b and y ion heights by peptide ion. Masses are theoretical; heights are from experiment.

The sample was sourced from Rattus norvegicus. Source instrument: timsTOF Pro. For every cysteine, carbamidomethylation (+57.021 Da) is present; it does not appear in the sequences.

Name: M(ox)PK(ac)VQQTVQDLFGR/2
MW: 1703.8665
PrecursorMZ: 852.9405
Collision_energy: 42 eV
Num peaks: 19
232.140 45 y2
379.209 73 y3
415.201 74 b3
492.293 21 y4
514.269 8 b4
607.320 100 y5
642.328 9 b5
735.378 86 y6
770.387 29 b6
834.447 26 y7
871.434 42 b7
935.495 63 y8
970.503 64 b8
1063.553 70 y9
1098.561 20 b9
1191.612 34 y10
1290.680 28 y11
1460.786 43 y12
1473.741 45 b12

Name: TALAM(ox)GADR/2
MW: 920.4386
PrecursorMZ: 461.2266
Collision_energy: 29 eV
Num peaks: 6
418.204 56 y4
504.249 53 b5
565.240 90 y5
636.277 100 y6
749.361 44 y7
820.398 56 y8

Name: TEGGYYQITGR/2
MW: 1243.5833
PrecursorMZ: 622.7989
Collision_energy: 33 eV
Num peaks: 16
231.098 34 b2
288.119 47 b3
333.188 25 y3
345.140 35 b4
446.272 45 y4
508.204 33 b5
574.331 64 y5
671.267 23 b6
737.394 100 y6
799.326 26 b7
900.457 24 y7
912.410 42 b8
957.479 39 y8
1013.457 52 b9
1014.500 41 y9
1143.543 5 y10

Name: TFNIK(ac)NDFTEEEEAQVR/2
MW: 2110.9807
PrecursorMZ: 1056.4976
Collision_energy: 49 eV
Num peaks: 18
274.187 54 y2
363.166 100 b3
402.246 52 y3
473.283 73 y4
476.250 81 b4
602.326 41 y5
646.356 84 b5
731.368 36 y6
760.399 62 b6
860.411 66 y7
875.426 58 b7
989.453 26 y8
1022.494 70 b8
1090.501 34 y9
1237.570 9 y10
1352.596 40 y11
1466.639 24 y12
1636.745 28 y13

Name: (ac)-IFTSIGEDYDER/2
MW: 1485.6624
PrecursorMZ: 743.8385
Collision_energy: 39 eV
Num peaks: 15
303.170 78 b2
304.162 39 y2
404.218 100 b3
419.188 45 y3
491.250 18 b4
582.252 45 y4
604.334 28 b5
661.356 51 b6
697.279 7 y5
790.398 31 b7
826.321 18 y6
883.343 45 y7
996.427 39 y8
1083.459 31 y9
1184.507 17 y10

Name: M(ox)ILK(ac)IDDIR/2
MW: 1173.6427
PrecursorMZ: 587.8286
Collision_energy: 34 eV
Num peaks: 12
261.127 26 b2
288.203 31 y2
374.211 18 b3
403.230 35 y3
518.257 24 y4
544.316 15 b4
631.341 50 y5
657.400 6 b5
801.446 42 y6
887.454 13 b7
914.531 100 y7
1027.615 12 y8

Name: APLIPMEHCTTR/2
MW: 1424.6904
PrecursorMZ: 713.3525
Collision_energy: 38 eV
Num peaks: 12
282.181 21 b3
395.265 100 b4
492.318 20 b5
537.245 37 y4
674.304 34 y5
752.401 26 b7
803.346 32 y6
889.460 44 b8
934.387 40 y7
1031.440 40 y8
1144.524 16 y9
1257.608 34 y10

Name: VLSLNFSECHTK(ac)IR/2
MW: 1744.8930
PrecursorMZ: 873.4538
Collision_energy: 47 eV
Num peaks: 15
213.160 79 b2
300.192 63 b3
458.309 56 y3
527.319 100 b5
559.356 68 y4
674.387 60 b6
696.415 64 y5
761.419 29 b7
856.446 54 y6
985.488 71 y7
1072.520 33 y8
1187.551 55 b10
1219.589 63 y9
1333.632 41 y10
1571.789 63 b13

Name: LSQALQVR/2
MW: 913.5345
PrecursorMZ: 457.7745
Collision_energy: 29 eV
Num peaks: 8
274.187 32 y2
329.182 16 b3
400.219 27 b4
402.246 75 y3
515.330 35 y4
586.367 65 y5
714.426 56 y6
801.458 100 y7

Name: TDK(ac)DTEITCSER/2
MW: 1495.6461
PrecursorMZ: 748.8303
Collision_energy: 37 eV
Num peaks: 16
304.162 13 y2
387.187 71 b3
391.194 39 y3
502.214 78 b4
551.224 44 y4
603.262 22 b5
652.272 100 y5
732.305 27 b6
765.356 87 y6
845.389 33 b7
894.399 46 y7
946.436 30 b8
995.446 61 y8
1110.473 18 y9
1193.499 13 b10
1280.579 6 y10

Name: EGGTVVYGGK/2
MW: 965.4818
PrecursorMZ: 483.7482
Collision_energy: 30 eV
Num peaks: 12
204.134 10 y2
244.093 12 b3
261.156 27 y3
345.140 5 b4
424.219 95 y4
444.209 5 b5
523.287 100 y5
622.356 55 y6
706.341 5 b7
723.404 19 y7
780.425 31 y8
837.446 31 y9

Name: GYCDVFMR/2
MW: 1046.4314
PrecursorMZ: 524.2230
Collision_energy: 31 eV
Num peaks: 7
306.159 27 y2
381.123 44 b3
453.228 41 y3
552.296 73 y4
595.218 19 b5
667.323 84 y5
827.354 100 y6